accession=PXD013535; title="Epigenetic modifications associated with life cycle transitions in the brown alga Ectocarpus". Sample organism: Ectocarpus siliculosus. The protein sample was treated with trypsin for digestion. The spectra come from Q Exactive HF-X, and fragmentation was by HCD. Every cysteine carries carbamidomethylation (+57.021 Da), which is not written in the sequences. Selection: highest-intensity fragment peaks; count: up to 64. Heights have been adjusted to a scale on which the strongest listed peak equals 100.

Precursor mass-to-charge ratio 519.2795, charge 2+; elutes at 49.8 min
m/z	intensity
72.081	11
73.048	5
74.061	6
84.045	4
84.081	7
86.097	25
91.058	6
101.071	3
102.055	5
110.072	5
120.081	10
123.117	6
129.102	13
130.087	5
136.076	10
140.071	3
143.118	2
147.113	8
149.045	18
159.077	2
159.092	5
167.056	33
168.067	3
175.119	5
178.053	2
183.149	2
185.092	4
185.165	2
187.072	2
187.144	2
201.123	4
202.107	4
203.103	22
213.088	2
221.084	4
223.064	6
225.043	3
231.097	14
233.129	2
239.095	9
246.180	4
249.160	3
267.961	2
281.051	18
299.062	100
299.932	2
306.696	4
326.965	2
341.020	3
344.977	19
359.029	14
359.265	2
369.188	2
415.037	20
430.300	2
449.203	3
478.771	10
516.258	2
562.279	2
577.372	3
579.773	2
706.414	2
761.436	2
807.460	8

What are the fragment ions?
147.113,y1 +K
246.180,y2 +V
359.265,y3 +L
430.300,y4 +A
577.372,y5 +F
706.414,y6 +E
807.460,y7 +T
231.097,b2 +TE
129.102,y1-H2O
130.087,y1-NH3
213.088,b2-H2O
74.061,a1
203.103,a2
449.203,internal TEFA
72.081,imm. V
84.045,imm. E-H2O
84.081,imm. K-NH3
86.097,imm. L/I
102.055,imm. E
120.081,imm. F

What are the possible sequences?
TETEFALVK (0.99)

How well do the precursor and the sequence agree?
Calculation gives m/z 519.2793, hence an error of +0.4 ppm.

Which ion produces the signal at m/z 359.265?
m/z 359.265 represents y3, namely the last 3 residues (LVK), charge 1+.

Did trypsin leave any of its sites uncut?
There are none.